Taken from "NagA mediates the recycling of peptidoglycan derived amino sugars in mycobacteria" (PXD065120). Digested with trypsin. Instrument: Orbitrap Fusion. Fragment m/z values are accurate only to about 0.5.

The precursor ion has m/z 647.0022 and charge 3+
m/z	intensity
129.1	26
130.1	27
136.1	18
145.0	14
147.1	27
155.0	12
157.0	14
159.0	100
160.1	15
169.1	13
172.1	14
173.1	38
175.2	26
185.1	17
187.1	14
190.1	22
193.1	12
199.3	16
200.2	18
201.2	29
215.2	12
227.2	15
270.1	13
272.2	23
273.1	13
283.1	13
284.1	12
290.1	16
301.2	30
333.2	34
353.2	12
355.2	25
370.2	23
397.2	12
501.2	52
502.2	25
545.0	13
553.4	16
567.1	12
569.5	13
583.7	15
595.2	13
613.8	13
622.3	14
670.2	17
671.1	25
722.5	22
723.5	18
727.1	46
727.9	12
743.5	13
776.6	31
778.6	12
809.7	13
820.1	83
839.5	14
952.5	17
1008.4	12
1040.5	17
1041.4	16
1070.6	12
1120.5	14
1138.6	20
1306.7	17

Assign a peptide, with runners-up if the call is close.
  DGQSVLLRPDDIEPAWK [confident, 99%]

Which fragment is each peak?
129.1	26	y1-H2O
130.1	27	y1-NH3
136.1	18	n/a
145.0	14	a2
147.1	27	y1
155.0	12	b2-H2O
157.0	14	n/a
159.0	100	imm. W
160.1	15	n/a
169.1	13	n/a
172.1	14	n/a
173.1	38	b2
175.2	26	n/a
185.1	17	n/a
187.1	14	n/a
190.1	22	n/a
193.1	12	n/a
199.3	16	n/a
200.2	18	n/a
201.2	29	n/a
215.2	12	n/a
227.2	15	n/a
270.1	13	n/a
272.2	23	n/a
273.1	13	n/a
283.1	13	b3-H2O
284.1	12	n/a
290.1	16	n/a
301.2	30	b3
333.2	34	y2
353.2	12	n/a
355.2	25	n/a
370.2	23	b4-H2O
397.2	12	n/a
501.2	52	y4
502.2	25	n/a
545.0	13	n/a
553.4	16	n/a
567.1	12	n/a
569.5	13	n/a
583.7	15	n/a
595.2	13	n/a
613.8	13	y10^2
622.3	14	n/a
670.2	17	y11^2
671.1	25	n/a
722.5	22	n/a
723.5	18	n/a
727.1	46	y12^2
727.9	12	n/a
743.5	13	y6
776.6	31	y13^2
778.6	12	n/a
809.7	13	n/a
820.1	83	y14^2
839.5	14	n/a
952.5	17	n/a
1008.4	12	n/a
1040.5	17	n/a
1041.4	16	n/a
1070.6	12	y9
1120.5	14	n/a
1138.6	20	n/a
1306.7	17	n/a